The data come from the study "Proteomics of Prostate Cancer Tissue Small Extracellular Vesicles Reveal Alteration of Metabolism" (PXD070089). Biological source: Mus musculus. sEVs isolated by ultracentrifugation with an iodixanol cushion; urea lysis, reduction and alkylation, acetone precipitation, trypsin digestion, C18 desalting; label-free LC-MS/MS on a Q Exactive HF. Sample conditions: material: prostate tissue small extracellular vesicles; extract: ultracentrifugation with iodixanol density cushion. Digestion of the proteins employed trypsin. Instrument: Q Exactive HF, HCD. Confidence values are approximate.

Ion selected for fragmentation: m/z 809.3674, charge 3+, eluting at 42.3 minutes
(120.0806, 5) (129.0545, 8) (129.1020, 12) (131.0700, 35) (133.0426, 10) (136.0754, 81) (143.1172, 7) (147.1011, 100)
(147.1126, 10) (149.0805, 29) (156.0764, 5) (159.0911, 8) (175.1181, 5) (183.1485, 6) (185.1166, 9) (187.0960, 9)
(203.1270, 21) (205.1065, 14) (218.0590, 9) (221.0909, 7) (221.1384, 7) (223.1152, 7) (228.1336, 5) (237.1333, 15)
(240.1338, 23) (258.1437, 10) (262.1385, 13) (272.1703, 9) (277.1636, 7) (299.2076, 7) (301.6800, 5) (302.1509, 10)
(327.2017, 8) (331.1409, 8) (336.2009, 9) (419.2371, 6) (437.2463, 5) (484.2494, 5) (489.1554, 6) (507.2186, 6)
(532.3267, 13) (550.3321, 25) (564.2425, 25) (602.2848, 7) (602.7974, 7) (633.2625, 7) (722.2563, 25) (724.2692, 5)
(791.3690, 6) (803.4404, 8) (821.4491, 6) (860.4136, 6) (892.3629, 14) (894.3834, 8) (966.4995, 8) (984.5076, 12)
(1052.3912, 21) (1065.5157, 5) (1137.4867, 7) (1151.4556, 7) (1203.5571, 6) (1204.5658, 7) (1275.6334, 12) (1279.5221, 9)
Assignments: 147.11 [y_1 +K], 722.26 [y_6], 892.36 [y_8 +GL], 1052.39 [y_9 +C[+57.0215]], 1151.46 [y_10 +V], 1279.52 [y_12 +GA], 237.13 [b_2 +VH], 336.20 [b_3 +V], 437.25 [b_4 +T], 550.33 [b_5 +L], 821.45 [b_8 +PSS], 984.51 [b_9 +Y], 602.80 [b_11++ +YG], 1275.63 [b_12 +A], 129.10 [y_1-H2O], 419.24 [b_4-H2O], 532.33 [b_5-H2O], 803.44 [b_8-H2O], 966.50 [b_9-H2O], 228.13 [int(GAV)], 331.14 [int(AVC[+57.0215])], 133.04 [imm C(cam)], 136.08 [imm Y]
Best candidate: VHVTLPSSYYGAVC[+57.0215]GLC[+57.0215]GNM[+15.9949]D[-18.0106]K (toss-up, 60%) / something else (toss-up, 40%)